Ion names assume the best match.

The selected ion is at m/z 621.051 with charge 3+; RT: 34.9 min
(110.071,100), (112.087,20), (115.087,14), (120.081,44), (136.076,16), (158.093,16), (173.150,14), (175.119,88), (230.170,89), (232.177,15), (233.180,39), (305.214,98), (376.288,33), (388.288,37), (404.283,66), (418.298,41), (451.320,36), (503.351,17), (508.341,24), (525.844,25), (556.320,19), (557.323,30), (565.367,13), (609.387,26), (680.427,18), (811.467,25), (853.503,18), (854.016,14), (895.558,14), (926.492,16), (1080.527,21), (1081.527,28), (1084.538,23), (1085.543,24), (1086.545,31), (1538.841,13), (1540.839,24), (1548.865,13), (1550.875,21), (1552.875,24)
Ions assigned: tag ion at 305.214; b1 at 404.283; y1 at 451.320; a1 at 376.288; y3 at 609.387; y5 at 811.467; b4(2+) at 525.844; y2 at 508.341; y4 at 680.427; b2 at 503.351; y6 at 926.492
Proposed sequence: (tmtpro)-VVK(tmtpro)DMATGK(tmtpro)
Chance of being right: 99%
Alternatives: nothing close
Modifications: a TMTpro tag on the N-terminus, a TMTpro tag on K3 and a TMTpro tag on K9 | Monoisotopic mass: 1860.1324 Da | Matched intensity: 31% | Cleavages seen: 8 of 8 | Measured neutral mass: 1860.131 Da

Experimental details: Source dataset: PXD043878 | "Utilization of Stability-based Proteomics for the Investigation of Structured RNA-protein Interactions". Sample: Homo sapiens. The sample: strain: LNCaP; material: nuclear lysate. The protease here was trypsin. Data were collected with HCD fragmentation on Orbitrap Exploris 480.